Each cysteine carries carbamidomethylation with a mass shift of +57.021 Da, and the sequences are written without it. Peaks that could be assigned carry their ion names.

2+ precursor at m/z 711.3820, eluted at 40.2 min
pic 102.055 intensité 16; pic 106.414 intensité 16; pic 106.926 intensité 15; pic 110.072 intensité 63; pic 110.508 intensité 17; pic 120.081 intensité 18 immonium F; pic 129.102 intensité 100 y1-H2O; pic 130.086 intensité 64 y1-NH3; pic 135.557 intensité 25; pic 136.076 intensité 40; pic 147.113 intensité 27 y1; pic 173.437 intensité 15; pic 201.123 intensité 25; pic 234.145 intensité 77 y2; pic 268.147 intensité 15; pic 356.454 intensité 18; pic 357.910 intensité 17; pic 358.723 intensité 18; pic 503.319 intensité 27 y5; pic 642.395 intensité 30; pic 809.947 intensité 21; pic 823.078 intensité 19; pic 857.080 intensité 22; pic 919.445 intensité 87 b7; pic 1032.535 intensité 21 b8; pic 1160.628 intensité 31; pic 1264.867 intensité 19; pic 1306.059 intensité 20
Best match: LQRMFQDIGVSK, 90%
PTMs: none; Monoisotopic mass: 1420.7497 Da; Precursor error: -0.2 ppm; Share of listed intensity explained: 48%; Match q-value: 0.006; Source protein: Cullin-1 (Cul1, Q9WTX6); Species: Mus musculus

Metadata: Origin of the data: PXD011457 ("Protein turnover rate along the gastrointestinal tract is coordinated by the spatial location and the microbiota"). The analysed material came from Mus musculus. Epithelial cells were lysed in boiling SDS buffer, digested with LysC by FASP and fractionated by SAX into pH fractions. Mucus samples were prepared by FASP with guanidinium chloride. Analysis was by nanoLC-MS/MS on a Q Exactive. MS/MS fragmentation: HCD.